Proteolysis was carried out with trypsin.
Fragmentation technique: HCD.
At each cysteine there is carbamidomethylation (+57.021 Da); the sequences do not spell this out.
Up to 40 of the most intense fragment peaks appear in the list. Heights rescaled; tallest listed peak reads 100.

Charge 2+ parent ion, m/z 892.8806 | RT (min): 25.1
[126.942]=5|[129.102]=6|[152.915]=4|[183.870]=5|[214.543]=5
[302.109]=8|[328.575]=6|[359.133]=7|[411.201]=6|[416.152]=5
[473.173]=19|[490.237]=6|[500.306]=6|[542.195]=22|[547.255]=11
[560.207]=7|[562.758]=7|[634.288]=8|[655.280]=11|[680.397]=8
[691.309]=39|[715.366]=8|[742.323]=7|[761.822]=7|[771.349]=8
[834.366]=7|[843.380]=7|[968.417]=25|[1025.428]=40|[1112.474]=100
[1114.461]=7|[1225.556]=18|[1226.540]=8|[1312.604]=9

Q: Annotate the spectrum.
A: 490.237: y6 | 547.255: y7 | 634.288: y8 | 691.309: y9 | 968.417: y12 | 1025.428: y13 | 1112.474: y14 | 1225.556: y15 | 1312.604: y16 | 742.323: y19++ | 302.109: b4 | 359.133: b5 | 416.152: b6 | 473.173: b7 | 560.207: b8 | 761.822: y20-H2O++ | 834.366: y22-NH3++ | 542.195: b8-H2O | 655.280: b9-H2O

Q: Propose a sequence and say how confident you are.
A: (+43.01)-GGSGGGGSISGGGYGSGGGSGGR (prob. 0.99)

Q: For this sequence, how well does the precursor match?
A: From the calculated m/z, 892.8808, an error of -0.2 ppm follows.

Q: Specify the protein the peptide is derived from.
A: Keratin, type II cytoskeletal 2 epidermal (KRT2, P35908), residues 550 to 572.